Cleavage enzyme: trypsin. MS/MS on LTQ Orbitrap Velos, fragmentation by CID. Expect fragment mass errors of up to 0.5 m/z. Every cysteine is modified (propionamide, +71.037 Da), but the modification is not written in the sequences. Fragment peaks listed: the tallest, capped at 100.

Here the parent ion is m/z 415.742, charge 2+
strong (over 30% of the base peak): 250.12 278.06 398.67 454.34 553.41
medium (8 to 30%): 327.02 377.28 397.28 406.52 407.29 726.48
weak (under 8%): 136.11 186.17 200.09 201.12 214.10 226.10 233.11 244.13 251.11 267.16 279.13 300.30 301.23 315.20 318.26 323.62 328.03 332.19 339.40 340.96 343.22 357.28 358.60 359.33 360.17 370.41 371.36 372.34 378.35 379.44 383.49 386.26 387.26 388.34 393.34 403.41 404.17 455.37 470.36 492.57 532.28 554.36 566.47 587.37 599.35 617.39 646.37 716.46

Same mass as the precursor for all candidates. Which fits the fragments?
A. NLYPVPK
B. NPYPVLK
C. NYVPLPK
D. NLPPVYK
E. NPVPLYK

C = NYVPLPK. b and y ions that find a matching peak: 5 for A, 3 for B, 9 for C, 2 for D and 2 for E.

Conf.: 99%
Annotated peaks: 244.13 y2, 250.12 a2, 278.06 b2, 357.28 y3, 360.17 b3-NH3, 377.28 b3, 378.35 b3 M+1, 406.52 prec-H2O++, 454.34 y4, 455.37 y4 M+1, 553.41 y5, 554.36 y5 M+1, 587.37 b5, 716.46 y6